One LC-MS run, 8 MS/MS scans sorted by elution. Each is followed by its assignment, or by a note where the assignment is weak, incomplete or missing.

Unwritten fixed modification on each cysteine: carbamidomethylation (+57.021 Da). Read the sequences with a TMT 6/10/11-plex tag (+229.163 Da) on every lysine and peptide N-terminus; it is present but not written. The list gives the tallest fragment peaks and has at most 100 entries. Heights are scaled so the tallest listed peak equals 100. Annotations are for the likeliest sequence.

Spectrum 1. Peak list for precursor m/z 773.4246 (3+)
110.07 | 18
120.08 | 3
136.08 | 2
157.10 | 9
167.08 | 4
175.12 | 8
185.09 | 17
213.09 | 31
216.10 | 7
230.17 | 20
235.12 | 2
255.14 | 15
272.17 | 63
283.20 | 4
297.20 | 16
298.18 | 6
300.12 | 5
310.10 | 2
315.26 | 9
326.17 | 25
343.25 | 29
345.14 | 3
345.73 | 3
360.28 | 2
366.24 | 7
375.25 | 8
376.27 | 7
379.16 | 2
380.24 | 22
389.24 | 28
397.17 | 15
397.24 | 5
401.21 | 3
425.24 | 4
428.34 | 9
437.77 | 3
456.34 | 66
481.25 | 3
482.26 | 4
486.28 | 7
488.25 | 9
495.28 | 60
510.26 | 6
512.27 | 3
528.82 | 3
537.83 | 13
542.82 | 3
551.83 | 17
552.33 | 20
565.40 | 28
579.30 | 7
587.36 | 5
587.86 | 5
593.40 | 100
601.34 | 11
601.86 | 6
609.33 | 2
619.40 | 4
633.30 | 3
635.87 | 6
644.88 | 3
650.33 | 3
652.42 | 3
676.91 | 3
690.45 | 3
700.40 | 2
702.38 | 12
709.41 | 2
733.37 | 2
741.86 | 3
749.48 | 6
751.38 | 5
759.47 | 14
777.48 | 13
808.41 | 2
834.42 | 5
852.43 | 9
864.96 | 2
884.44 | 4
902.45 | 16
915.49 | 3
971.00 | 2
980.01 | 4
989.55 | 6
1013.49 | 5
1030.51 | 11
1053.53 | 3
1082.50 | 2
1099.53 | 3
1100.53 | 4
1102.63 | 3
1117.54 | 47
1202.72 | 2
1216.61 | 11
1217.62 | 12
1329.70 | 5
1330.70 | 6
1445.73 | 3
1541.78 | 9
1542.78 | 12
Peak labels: 110.07 is Imm-H, 157.10 is int PS-28, 167.08 is int PS-18, 175.12 is y1, 185.09 is int PS, 213.09 is int PD, 216.10 is int SQ, 230.17 is tag ion, 235.12 is int HP, 255.14 is y2-17, 272.17 is y2, 297.20 is b3^2, 300.12 is int SPD, 315.26 is a1, 326.17 is int PDL, 343.25 is b1, 345.14 is int SQE, 345.73 is b4^2, 380.24 is b5-18^2, 389.24 is b5^2, 397.17 is int PSPD, 401.21 is y3, 425.24 is int PDLV, 428.34 is a2, 437.77 is b6^2, 456.34 is b2, 486.28 is b7-18^2, 488.25 is y4, 495.28 is b7^2, 510.26 is int PSPDL, 512.27 is int PDLVS, 542.82 is b8-18^2, 551.83 is b8^2, 552.33 is b8^2 M+1, 565.40 is a3, 593.40 is b3, 609.33 is int PSPDLV, 635.87 is b10-18^2, 644.88 is b10^2, 690.45 is b4, 702.38 is y6, 749.48 is a5, 759.47 is b5-18, 777.48 is b5, 884.44 is y8-18, 902.45 is y8, 989.55 is b7, 1013.49 is y9-17, 1030.51 is y9, 1099.53 is y10-18, 1100.53 is y10-17, 1102.63 is b8, 1117.54 is y10, 1216.61 is y11, 1217.62 is y11 M+1, 1329.70 is y12, 1330.70 is y12 M+1, 1541.78 is y14, 1542.78 is y14 M+1
Candidates:
#1 LLHPSPDLVSQEATLSEPR - very high, 99%
Modified residues: only the fixed ones; Molecular formula: C99[13C]4H169N26[15N]O33
Probably co-isolated: AYDATTHFETTCDDIKDIYK, 4+, precursor 774.40. Ions: 376.27 is y1, 579.30 is b3, 650.33 is b4, 652.42 is y3, 751.38 is b5, 852.43 is b6

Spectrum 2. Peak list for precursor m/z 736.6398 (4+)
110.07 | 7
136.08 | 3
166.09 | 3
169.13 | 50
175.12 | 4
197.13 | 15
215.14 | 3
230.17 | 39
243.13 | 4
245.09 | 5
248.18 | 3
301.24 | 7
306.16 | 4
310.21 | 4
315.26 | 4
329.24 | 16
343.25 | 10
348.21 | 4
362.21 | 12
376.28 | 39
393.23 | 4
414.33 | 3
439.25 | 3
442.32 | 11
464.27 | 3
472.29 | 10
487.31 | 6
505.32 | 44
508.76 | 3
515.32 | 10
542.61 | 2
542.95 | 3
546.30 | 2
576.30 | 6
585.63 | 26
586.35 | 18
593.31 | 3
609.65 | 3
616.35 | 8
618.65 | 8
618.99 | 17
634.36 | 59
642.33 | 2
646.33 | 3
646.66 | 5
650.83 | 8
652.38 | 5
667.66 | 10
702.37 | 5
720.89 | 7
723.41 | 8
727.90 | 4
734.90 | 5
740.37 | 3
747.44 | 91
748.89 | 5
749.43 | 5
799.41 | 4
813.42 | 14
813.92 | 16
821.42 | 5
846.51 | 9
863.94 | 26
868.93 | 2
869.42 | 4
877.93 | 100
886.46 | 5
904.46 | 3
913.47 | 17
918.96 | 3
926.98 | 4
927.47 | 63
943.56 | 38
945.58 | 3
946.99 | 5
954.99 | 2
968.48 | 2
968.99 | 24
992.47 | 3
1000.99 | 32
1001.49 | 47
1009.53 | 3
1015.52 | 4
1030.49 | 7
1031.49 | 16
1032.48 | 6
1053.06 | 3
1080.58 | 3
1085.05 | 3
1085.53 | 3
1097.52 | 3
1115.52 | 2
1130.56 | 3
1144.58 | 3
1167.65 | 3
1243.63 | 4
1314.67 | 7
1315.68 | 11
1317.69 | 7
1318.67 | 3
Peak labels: 110.07 is Imm-H, 136.08 is Imm-Y, 169.13 is int PV-28, 197.13 is int PV, 215.14 is int LE-28, 230.17 is tag ion, 243.13 is int LE, 245.09 is int M[Oxidation]P, 301.24 is a1, 310.21 is int PVL, 329.24 is b1, 362.21 is b4^2, 376.28 is y1, 439.25 is int PVLE, 472.29 is y6^2, 487.31 is y2-18, 505.32 is y2, 515.32 is b2, 542.61 is b11^3, 542.95 is b11^3 M+1, 585.63 is b12^3, 586.35 is b3, 616.35 is y3-18, 618.65 is b13^3, 618.99 is b13^3 M+1, 634.36 is y3, 650.83 is b8^2, 667.66 is b14^3, 723.41 is b4, 747.44 is y4, 748.89 is b10^2, 813.42 is b11^2, 813.92 is b11^2 M+1, 846.51 is y5, 868.93 is b12-18^2, 869.42 is b12-17^2, 877.93 is b12^2, 918.96 is b13-17^2, 927.47 is b13^2, 943.56 is y6, 992.47 is b14-17^2, 1000.99 is b14^2, 1001.49 is b14^2 M+1, 1015.52 is b6
Candidates:
#1 VWAHYEERPVEEVM[Oxidation]PVLEEK - very high, 99%
Modified residues: oxidation on M14; Molecular formula: C128[13C]8H209N29[15N]2O39S

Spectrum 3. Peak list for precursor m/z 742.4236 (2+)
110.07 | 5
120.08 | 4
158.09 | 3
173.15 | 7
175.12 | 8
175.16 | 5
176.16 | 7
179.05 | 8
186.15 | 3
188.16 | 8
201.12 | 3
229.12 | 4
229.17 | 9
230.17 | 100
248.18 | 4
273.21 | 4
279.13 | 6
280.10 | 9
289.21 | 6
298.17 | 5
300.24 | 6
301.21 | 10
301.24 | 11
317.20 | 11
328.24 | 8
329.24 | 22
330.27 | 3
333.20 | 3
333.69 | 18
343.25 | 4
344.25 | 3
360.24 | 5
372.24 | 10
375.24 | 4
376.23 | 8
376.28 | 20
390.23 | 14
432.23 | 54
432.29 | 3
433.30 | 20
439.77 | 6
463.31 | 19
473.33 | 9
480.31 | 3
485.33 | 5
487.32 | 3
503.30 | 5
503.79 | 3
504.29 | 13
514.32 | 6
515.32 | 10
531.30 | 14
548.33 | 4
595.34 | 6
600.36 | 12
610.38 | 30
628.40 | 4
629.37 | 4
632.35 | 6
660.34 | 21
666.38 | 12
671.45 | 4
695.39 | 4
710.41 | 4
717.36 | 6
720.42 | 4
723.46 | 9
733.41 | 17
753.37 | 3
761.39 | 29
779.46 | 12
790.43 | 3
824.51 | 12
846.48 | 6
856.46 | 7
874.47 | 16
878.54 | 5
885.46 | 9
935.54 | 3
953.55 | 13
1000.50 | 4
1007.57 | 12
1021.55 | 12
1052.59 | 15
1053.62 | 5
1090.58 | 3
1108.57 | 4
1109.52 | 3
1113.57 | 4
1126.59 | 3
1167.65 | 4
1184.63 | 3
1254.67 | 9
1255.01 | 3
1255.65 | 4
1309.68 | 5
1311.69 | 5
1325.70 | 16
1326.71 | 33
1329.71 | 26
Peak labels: 120.08 is Imm-F, 230.17 is tag ion, 289.21 is a1, 317.20 is b1, 376.28 is y1, 432.23 is b2, 463.31 is y2, 503.30 is a3, 531.30 is b3, 610.38 is y3, 632.35 is a4, 660.34 is b4, 723.46 is y4, 733.41 is precursor-18^2, 761.39 is b5, 824.51 is y5, 846.48 is a6, 856.46 is b6-18, 874.47 is b6, 935.54 is y6-18, 953.55 is y6, 1021.55 is b7, 1108.57 is b8, 1167.65 is y8
Candidates:
#1 SDVETIFSK - very high, 99%
Modified residues: only the fixed ones; Molecular formula: C61[13C]8H112N12[15N]2O21

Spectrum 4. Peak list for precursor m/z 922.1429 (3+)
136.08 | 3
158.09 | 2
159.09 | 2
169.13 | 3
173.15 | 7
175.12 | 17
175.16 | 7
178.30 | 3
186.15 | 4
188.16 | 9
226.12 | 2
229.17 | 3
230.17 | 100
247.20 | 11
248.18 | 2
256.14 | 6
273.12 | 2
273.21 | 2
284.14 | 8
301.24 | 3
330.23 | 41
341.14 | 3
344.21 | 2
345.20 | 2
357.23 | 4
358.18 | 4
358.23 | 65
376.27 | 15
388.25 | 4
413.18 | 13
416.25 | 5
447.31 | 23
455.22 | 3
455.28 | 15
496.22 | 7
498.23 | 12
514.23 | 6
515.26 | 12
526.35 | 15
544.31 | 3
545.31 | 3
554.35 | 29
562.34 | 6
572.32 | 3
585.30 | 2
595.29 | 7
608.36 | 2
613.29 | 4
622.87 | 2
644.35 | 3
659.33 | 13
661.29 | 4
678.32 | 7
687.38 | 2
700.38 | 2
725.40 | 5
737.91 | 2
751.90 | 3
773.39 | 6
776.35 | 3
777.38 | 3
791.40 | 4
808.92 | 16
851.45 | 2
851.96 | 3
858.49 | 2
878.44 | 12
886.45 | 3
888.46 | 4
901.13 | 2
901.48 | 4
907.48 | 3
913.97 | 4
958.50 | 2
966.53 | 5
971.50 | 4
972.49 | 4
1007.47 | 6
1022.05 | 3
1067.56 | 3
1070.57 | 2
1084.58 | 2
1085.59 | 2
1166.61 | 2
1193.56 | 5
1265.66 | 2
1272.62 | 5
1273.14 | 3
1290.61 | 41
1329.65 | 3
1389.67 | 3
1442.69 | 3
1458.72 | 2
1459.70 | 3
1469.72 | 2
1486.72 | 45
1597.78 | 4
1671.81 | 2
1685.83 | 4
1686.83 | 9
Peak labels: 136.08 is Imm-Y, 159.09 is Imm-W, 230.17 is tag ion, 376.27 is y1, 388.25 is a1, 416.25 is b1, 447.31 is y2, 544.31 is b2, 545.31 is y3-17, 562.34 is y3, 659.33 is b3, 725.40 is y4, 773.39 is b4, 808.92 is b9^2, 886.45 is b5, 888.46 is y5, 971.50 is y6-64, 1084.58 is y7-64, 1085.59 is y7-64 M+1
Candidates:
#1 WQDNIKEEDIM[Oxidation]YYDAK - high, 90%
Modified residues: oxidation on M11; Molecular formula: C116[13C]12H193N24[15N]3O38S
Probably co-isolated: QPVPWETVYPGADR, 2+, precursor 922.48. Ions: 175.12 is y1, 455.28 is b2, 515.26 is y5, 554.35 is b3, 678.32 is y6, 878.44 is y8, 966.53 is b6, 1007.47 is y9, 1193.56 is y10, 1290.61 is y11, 1389.67 is y12, 1486.72 is y13

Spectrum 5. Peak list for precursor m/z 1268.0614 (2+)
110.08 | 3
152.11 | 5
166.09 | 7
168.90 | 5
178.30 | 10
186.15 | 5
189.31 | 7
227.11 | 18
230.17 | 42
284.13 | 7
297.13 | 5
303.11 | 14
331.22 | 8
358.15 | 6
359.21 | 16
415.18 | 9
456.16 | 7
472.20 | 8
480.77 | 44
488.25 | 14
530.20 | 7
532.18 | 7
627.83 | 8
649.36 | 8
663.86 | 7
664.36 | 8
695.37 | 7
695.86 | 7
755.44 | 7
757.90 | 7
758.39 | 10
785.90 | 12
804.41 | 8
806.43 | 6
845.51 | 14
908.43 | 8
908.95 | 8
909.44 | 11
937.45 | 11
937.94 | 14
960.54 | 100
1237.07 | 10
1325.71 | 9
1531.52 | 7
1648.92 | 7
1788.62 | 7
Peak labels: 166.09 is y1, 230.17 is tag ion, 297.13 is y2, 303.11 is int GGMG, 331.22 is a1, 359.21 is b1, 488.25 is b2, 845.51 is b3, 960.54 is b4, 1325.71 is b9-64
Candidates:
#1 EEKDPGM[Oxidation]GAMGGMGGGMGGGMF - low, 45%
#2 EEKDPGMGAM[Oxidation]GGMGGGMGGGMF - very low, 15%
#3 EEKDPGMGAMGGM[Oxidation]GGGMGGGMF - very low, 15%
#4 EEKDPGMGAMGGMGGGM[Oxidation]GGGMF - very low, 10%
These differ only in where the modification sits.

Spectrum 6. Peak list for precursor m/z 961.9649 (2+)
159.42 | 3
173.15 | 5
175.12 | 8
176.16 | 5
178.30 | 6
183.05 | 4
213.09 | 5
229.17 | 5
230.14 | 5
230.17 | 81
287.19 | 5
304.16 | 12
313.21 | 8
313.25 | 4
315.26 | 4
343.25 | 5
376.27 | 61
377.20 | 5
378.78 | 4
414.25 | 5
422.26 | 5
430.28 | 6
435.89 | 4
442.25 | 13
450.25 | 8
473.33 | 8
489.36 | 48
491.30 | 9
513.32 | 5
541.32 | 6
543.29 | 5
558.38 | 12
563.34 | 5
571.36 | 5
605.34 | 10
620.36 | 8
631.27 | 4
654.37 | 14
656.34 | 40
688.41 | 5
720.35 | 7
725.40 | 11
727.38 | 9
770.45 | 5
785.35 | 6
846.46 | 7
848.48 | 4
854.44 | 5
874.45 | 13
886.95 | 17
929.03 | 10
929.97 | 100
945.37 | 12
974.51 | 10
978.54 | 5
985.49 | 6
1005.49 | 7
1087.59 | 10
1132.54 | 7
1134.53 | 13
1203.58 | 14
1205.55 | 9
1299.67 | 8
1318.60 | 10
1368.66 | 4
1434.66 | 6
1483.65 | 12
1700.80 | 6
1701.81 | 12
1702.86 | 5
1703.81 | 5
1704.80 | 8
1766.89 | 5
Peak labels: 230.17 is tag ion, 376.27 is y1, 377.20 is b1, 442.25 is b2-64, 491.30 is y2, 541.32 is b3-64, 654.37 is y3, 656.34 is b4-64, 720.35 is b4, 725.40 is y4, 727.38 is b5-64, 854.44 is y5, 874.45 is b6-64, 929.97 is precursor-64^2, 985.49 is y6, 1005.49 is b7-64, 1132.54 is y7, 1134.53 is b8-64, 1203.58 is y8, 1318.60 is y9, 1483.65 is b11-64
Candidates:
#1 M[Oxidation]EVDAFMEAYDK - very high, 99%
Modified residues: oxidation on M1; Molecular formula: C79[13C]8H133N15[15N]2O27S2

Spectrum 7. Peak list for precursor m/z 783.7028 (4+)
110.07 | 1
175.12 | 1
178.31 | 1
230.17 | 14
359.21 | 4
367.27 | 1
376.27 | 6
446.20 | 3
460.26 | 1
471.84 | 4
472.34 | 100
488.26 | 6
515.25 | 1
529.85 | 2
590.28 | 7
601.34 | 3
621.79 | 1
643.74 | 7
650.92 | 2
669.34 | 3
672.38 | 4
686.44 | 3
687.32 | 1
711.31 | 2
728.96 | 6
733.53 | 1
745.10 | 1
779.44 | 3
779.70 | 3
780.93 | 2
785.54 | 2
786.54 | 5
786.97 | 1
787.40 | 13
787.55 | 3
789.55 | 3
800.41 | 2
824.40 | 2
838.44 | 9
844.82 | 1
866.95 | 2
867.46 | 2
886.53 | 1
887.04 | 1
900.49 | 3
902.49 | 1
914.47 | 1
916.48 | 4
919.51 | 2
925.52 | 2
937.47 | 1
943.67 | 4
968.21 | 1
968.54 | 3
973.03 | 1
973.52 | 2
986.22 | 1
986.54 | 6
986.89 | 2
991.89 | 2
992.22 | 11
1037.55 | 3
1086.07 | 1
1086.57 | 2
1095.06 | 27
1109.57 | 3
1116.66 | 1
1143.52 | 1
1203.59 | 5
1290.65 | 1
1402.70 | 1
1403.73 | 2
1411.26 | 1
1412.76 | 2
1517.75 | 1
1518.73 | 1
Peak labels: 230.17 is tag ion, 359.21 is b1, 367.27 is y2^2, 376.27 is y1, 460.26 is a2, 472.34 is y4^2, 488.26 is b2, 529.85 is y5^2, 601.34 is b3, 643.74 is y11^3, 650.92 is y7^2, 672.38 is b4, 728.96 is y9^2, 733.53 is y2, 779.44 is precursor-17^4, 779.70 is precursor-17^4 M+1, 780.93 is b10^2, 787.40 is b5, 838.44 is b11^2, 866.95 is b12^2, 867.46 is b12^2 M+1, 900.49 is b6, 916.48 is b13^2, 919.51 is b19^3, 943.67 is y4, 973.03 is b14^2, 1037.55 is b15^2, 1095.06 is b16^2, 1116.66 is y14^2, 1203.59 is b9
Candidates:
#1 EELADISTDKDGVLEDPLKK - very high, 99%
Modified residues: only the fixed ones; Molecular formula: C127[13C]16H239N27[15N]4O45

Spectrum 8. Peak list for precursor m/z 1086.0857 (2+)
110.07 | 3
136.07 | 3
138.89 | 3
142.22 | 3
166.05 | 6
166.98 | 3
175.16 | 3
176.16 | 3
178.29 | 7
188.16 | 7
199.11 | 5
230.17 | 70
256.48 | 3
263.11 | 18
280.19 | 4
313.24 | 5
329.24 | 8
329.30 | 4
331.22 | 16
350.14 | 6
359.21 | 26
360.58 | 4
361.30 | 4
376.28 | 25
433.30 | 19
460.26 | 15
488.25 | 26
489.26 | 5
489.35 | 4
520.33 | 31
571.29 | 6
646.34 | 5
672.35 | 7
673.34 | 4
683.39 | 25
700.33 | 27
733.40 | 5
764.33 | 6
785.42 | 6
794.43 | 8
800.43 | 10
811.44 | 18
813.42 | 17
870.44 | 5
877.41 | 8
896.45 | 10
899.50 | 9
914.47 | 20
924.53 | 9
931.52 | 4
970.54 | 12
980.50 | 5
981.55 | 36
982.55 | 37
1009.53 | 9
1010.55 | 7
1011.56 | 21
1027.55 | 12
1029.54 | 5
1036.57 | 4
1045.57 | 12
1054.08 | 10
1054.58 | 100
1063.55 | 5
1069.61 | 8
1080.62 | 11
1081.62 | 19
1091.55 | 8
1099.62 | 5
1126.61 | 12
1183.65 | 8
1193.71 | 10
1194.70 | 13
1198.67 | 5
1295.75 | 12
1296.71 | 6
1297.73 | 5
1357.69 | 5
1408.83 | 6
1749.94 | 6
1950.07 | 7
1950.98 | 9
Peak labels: 136.07 is Imm-Y, 230.17 is tag ion, 331.22 is a1, 359.21 is b1, 376.28 is y1, 433.30 is y2, 460.26 is a2, 488.25 is b2, 520.33 is y3, 571.29 is b3-64, 683.39 is y4, 700.33 is b4-64, 764.33 is b4, 794.43 is y5-17, 811.44 is y5, 813.42 is b5-64, 877.41 is b5, 914.47 is b6-64, 924.53 is y6, 981.55 is y7, 982.55 is y7 M+1, 1027.55 is b7-64, 1063.55 is a7, 1080.62 is y8, 1091.55 is b7, 1126.61 is b8-64, 1193.71 is y9
Candidates:
#1 EEM[Oxidation]ELTLVGLQYSGK - very high, 99%
Modified residues: oxidation on M3; Molecular formula: C90[13C]8H161N19[15N]2O31S

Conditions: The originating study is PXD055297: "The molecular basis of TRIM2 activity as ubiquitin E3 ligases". Organisms in this study: Homo sapiens and Mus musculus. Experimental condition: method: TMT isobaric labelling, high pH reversed-phase fractionation, nanoLC-MS/MS DDA; fraction: fraction 11. Peptides were generated by digestion with trypsin. Precursors were fragmented using HCD.